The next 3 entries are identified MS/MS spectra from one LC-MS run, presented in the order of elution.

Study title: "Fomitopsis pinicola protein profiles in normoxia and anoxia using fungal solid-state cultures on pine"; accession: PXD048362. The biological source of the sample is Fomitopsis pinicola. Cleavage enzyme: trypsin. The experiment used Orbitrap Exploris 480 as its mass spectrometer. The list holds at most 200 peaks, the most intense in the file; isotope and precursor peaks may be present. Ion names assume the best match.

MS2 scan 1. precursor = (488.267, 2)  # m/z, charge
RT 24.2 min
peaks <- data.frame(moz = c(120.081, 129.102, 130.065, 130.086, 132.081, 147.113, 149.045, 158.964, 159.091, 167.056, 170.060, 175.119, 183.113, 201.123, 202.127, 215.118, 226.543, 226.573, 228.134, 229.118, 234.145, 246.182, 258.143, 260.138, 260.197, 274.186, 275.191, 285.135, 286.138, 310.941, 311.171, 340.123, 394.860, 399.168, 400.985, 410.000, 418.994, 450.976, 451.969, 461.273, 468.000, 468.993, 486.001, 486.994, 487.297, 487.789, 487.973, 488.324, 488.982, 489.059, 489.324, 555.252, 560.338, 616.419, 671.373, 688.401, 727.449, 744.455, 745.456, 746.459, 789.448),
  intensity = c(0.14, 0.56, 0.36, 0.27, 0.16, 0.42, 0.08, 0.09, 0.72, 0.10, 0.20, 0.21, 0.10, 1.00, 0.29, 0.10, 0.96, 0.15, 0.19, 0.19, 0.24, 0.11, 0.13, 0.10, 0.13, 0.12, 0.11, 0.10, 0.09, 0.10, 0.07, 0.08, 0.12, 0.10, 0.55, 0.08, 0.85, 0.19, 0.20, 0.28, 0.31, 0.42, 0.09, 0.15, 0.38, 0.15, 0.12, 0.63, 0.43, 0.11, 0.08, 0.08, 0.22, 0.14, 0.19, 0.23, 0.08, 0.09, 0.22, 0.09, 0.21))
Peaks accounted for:
y(1)-H2O: 129.102
y(1)-NH3: 130.086
y(1): 147.113
imm. W: 159.091
int VGA: 228.134
y(2): 234.145
int AVS: 258.143
a(2): 260.138
b(3)-NH3: 399.168
y(5): 461.273
b(5)-NH3: 555.252
y(6): 560.338
y(7)-NH3: 671.373
y(7): 688.401
y(8): 789.448
Top candidate: WTQVGAVSK [99%]

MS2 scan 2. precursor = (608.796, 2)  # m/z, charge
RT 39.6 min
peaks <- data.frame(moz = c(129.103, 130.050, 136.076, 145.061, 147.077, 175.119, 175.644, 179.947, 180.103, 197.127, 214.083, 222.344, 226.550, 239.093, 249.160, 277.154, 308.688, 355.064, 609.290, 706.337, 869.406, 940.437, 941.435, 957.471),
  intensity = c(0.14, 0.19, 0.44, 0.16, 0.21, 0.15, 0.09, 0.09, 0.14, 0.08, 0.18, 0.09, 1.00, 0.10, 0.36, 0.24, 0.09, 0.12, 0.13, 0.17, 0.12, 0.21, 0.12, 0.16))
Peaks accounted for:
imm. Y: 136.076
y(1): 175.119
a(2): 249.160
b(2): 277.154
y(6): 706.337
y(7): 869.406
y(8): 940.437
y(8) isotope: 941.435
Top candidate: YLAYEVTSDR [90%]

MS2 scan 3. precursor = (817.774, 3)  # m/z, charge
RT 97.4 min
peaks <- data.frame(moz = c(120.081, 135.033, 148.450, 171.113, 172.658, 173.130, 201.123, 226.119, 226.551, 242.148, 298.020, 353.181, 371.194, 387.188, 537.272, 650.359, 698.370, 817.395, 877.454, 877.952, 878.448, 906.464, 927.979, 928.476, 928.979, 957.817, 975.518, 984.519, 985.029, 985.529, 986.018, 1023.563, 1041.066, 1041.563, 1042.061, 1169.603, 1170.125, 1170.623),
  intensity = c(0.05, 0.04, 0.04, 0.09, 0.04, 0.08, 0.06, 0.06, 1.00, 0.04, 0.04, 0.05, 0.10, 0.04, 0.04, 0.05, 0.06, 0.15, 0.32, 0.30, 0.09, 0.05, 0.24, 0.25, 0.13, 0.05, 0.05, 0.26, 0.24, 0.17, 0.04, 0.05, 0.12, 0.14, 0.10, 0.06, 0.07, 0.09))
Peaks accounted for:
imm. F: 120.081
b(2): 171.113
b(3): 242.148
b(4)-H2O: 353.181
b(4): 371.194
y(5): 537.272
y(6): 650.359
b(13)-NH3(2+): 698.370
y(15)(2+): 877.454
y(15)(2+) isotope: 877.952
y(15)(2+) 2nd isotope: 878.448
y(16)(2+): 927.979
y(16)(2+) isotope: 928.476
y(16)(2+) 2nd isotope: 928.979
y(17)-H2O(2+): 975.518
y(17)(2+): 984.519
y(17)(2+) isotope: 985.029
y(17)(2+) 2nd isotope: 985.529
y(18)(2+): 1041.066
y(18)(2+) isotope: 1041.563
y(18)(2+) 2nd isotope: 1042.061
y(21)(2+): 1169.603
Top candidate: LGAELLTPFGREQLFELGTGFR [90%]